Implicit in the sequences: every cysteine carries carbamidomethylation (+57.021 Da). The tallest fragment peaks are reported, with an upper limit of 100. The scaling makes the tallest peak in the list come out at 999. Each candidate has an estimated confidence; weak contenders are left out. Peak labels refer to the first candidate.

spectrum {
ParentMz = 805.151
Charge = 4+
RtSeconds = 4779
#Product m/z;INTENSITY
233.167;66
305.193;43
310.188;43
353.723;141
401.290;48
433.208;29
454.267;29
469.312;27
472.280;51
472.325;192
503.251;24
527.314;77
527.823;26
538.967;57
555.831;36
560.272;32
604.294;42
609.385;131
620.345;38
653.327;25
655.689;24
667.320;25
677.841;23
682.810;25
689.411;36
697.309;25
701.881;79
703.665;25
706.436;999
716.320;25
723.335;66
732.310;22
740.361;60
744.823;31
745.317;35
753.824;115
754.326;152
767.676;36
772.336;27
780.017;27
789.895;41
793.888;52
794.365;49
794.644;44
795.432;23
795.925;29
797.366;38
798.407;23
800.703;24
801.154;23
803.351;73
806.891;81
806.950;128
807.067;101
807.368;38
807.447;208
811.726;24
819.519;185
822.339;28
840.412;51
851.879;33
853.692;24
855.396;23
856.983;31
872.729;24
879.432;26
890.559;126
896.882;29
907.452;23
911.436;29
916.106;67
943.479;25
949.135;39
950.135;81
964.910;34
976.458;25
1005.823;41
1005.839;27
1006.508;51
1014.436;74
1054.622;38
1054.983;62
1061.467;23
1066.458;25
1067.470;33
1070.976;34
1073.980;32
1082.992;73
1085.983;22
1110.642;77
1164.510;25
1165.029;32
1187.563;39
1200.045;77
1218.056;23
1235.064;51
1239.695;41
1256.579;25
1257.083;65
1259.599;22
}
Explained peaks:
401.290,y3 +ILR
472.325,y4 +A
609.385,y5 +H
305.193,y5²⁺
706.436,y6 +P
353.723,y6²⁺
819.519,y7 +L
890.559,y8 +A
527.314,y9²⁺ +Y
1110.642,y10 +G
555.831,y10²⁺
1239.695,y11 +E
620.345,y11²⁺
701.881,y12²⁺ +Y
806.950,y14²⁺ +PI
1187.563,y21²⁺
1259.599,y23²⁺ +SG
949.135,y26³⁺ +VLD
1005.839,y28³⁺ +GI
472.280,b5
753.824,b15²⁺
803.351,b16²⁺ +V
851.879,b17²⁺ +P
1082.992,b21²⁺
1164.510,b22²⁺ +Y
1200.045,b23²⁺ +A
1256.579,b24²⁺ +L
916.106,b26³⁺ +PH
689.411,y6-NH3
454.267,b5-H2O
744.823,b15-H2O²⁺
794.365,b16-H2O²⁺
1073.980,b21-H2O²⁺
503.251,int(PIYE)
560.272,int(PIYEG)
723.335,int(PIYEGY)
754.326,b15²⁺ 13C
807.447,y14²⁺ 13C
1257.083,b24²⁺ 13C
Peptide matches:
  TTGIVLDSGDGVTHDVPIYEGYALPHAILR, carrying a calcium ion in place of two protons (+37.947 Da) at an undetermined site, good, 90%

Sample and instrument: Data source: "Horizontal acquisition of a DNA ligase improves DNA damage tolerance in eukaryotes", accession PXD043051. The specimen is from Adineta vaga. The sample: material: whole animal soluble protein extract. Peptides were produced with trypsin as the protease. Instrument = timsTOF Pro.